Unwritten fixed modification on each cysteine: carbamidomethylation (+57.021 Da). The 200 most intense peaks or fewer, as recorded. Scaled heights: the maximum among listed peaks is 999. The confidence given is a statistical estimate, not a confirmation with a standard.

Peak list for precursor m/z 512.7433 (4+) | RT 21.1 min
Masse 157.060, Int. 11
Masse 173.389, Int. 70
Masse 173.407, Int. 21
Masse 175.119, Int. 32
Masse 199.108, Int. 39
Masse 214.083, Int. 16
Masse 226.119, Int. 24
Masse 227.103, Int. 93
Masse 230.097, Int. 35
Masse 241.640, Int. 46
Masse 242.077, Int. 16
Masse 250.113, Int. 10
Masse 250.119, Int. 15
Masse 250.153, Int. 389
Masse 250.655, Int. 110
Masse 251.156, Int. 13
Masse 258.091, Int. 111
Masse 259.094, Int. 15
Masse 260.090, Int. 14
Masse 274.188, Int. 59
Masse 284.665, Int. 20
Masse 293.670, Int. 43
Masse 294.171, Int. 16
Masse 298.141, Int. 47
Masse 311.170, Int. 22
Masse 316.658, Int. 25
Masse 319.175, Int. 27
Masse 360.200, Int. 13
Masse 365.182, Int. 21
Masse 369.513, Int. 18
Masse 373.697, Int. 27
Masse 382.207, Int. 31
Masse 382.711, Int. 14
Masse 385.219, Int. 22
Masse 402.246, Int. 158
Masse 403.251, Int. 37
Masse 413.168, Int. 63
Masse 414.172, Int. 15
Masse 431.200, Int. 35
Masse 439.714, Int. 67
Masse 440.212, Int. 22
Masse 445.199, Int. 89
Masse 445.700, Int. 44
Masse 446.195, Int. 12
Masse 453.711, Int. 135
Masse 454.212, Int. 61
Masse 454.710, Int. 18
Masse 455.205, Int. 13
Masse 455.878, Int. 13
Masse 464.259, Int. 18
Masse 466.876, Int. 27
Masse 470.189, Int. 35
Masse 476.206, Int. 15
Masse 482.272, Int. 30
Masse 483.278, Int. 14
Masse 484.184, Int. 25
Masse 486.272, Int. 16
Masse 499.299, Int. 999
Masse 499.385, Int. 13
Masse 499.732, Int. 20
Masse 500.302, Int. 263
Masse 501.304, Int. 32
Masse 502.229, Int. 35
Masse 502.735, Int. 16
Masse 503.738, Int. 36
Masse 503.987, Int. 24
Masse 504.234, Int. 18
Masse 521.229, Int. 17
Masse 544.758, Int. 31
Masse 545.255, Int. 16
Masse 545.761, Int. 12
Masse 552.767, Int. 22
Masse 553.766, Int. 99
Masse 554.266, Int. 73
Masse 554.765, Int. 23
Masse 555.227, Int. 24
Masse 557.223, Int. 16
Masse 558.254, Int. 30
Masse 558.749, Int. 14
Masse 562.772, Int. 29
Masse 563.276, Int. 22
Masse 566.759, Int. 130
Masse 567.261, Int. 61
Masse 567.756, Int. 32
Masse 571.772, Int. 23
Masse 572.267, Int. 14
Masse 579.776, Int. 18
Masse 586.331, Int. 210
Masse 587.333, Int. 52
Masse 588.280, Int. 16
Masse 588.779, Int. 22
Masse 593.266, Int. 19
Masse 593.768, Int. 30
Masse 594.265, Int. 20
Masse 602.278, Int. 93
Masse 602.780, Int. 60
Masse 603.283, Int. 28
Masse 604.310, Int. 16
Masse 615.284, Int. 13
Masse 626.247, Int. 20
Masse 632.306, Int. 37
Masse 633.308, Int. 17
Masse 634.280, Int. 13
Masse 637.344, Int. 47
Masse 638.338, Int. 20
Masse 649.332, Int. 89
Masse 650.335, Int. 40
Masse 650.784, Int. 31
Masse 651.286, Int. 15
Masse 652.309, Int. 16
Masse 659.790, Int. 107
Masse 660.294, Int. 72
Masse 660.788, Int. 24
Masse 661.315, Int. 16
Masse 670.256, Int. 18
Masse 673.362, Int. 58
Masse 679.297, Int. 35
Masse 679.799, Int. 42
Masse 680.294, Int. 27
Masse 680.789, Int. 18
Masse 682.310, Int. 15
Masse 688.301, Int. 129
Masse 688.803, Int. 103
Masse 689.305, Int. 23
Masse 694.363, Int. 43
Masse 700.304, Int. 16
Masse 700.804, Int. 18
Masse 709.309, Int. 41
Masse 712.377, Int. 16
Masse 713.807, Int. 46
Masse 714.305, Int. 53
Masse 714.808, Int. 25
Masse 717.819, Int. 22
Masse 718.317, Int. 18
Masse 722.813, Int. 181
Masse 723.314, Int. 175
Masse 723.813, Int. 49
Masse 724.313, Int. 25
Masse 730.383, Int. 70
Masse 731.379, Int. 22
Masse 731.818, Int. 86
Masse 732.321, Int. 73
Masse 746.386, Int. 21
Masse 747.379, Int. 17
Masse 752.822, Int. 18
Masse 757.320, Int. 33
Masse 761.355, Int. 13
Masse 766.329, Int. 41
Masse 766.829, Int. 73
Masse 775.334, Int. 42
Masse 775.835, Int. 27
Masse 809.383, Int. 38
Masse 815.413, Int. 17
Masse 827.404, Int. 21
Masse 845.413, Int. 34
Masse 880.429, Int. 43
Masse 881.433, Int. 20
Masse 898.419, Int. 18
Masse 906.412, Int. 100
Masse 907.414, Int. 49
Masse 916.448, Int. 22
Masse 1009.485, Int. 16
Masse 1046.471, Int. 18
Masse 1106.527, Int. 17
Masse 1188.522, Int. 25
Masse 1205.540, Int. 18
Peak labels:
| m/z | ion |
|---|---|
| 175.119 | y1 |
| 274.188 | y2 |
| 402.246 | y3 |
| 499.299 | y4 |
| 250.153 | y4++ |
| 586.331 | y5 |
| 293.670 | y5++ |
| 673.362 | y6 |
| 730.383 | y7 |
| 845.413 | y8 |
| 916.448 | y9 |
| 571.772 | y11++ |
| 486.272 | b4 |
| 649.332 | b5 |
| 746.386 | b6 |
| 373.697 | b6++ |
| 906.412 | b7 |
| 453.711 | b7++ |
| 566.759 | b9++ |
| 602.278 | b10++ |
| 659.790 | b11++ |
| 688.301 | b12++ |
| 731.818 | b13++ |
| 775.334 | b14++ |
| 385.219 | y3-NH3 |
| 482.272 | y4-NH3 |
| 241.640 | y4-NH3++ |
| 284.665 | y5-H2O++ |
| 712.377 | y7-H2O |
| 827.404 | y8-H2O |
| 562.772 | y11-H2O++ |
| 632.306 | b5-NH3 |
| 316.658 | b5-NH3++ |
| 365.182 | b6-NH3++ |
| 445.199 | b7-NH3++ |
| 593.768 | b10-NH3++ |
| 650.784 | b11-H2O++ |
| 679.297 | b12-H2O++ |
| 722.813 | b13-H2O++ |
| 766.329 | b14-H2O++ |
| 199.108 | PE-CO internal |
| 226.119 | PQ internal |
| 227.103 | PE internal |
| 230.097 | PC-CO internal |
| 242.077 | DGS-H2O internal |
| 258.091 | PC internal |
| 260.090 | DGS internal |
| 298.141 | PEA internal |
| 413.168 | PEAD internal |
| 470.189 | PEADG internal |
| 484.184 | PCPE internal |
| 555.227 | PCPEA internal |
| 557.223 | PEADGS internal |
| 250.655 | y4++ iso1 |
| 251.156 | y4++ iso2 |
| 259.094 | PC internal iso1 |
| 294.171 | y5++ iso1 |
| 403.251 | y3 iso1 |
| 414.172 | PEAD internal iso1 |
| 445.700 | b7-NH3++ iso1 |
| 454.212 | b7++ iso1 |
| 454.710 | b7++ iso2 |
| 483.278 | y4-NH3 iso1 |
| 500.302 | y4 iso1 |
| 501.304 | y4 iso2 |
| 563.276 | y11-H2O++ iso1 |
| 567.261 | b9++ iso1 |
| 587.333 | y5 iso1 |
| 594.265 | b10-NH3++ iso1 |
| 602.780 | b10++ iso1 |
| 603.283 | b10++ iso2 |
| 633.308 | b5-NH3 iso1 |
| 650.335 | b5 iso1 |
| 651.286 | b11-H2O++ iso1 |
| 660.294 | b11++ iso1 |
| 679.799 | b12-H2O++ iso1 |
| 680.294 | b12-H2O++ iso2 |
| 688.803 | b12++ iso1 |
| 689.305 | b12++ iso2 |
| 723.314 | b13-H2O++ iso1 |
| 723.813 | b13-H2O++ iso2 |
| 724.313 | b13-H2O++ iso3 |
| 732.321 | b13++ iso1 |
| 766.829 | b14-H2O++ iso1 |
| 775.835 | b14++ iso1 |
| 907.414 | b7 iso1 |
ID: KKDNYPCPEADGSSPQVR
Confidence: 0.99
Alternatives: none found
Precursor error: +0.6 ppm; Protein: Peptidyl-prolyl cis-trans isomerase (ppiB, A0A0D8FWD5); Location: 5-22; Precursor neutral mass: 2046.944 Da

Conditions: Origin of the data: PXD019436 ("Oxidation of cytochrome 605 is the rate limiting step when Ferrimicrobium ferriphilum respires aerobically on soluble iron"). The sample is from Ferrimicrobium acidiphilum DSM 19497. The sample: run type: fraction series; strain: DSM 19497; material: cells; fraction: basic reverse phase fraction 03. Proteolysis was carried out with trypsin. Spectra were acquired by HCD fragmentation; the instrument was Orbitrap Fusion.